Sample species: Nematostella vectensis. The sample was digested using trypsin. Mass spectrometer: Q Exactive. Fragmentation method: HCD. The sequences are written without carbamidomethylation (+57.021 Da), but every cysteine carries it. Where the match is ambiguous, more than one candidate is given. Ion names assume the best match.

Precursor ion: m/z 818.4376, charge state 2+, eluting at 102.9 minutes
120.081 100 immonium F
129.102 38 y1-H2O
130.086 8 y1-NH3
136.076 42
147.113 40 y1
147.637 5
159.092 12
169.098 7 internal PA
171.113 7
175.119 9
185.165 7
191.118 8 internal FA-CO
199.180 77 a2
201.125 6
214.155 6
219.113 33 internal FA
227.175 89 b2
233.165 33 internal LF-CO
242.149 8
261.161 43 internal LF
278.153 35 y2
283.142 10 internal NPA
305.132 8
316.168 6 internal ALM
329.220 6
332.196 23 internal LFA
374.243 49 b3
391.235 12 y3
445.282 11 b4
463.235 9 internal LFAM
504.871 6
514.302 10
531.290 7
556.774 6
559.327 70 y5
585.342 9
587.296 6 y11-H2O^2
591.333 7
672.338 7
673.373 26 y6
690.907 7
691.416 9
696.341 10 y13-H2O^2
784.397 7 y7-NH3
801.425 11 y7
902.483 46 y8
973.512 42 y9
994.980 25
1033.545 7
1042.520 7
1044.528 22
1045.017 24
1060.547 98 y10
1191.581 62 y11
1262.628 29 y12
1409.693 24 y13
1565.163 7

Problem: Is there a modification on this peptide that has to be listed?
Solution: None to report.

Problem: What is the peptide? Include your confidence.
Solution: LLFAMSATQNPALMK [confident]

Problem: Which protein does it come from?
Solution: Aminopeptidase (NEMVEDRAFT_v1g102784, A7S394), residues 735 to 749.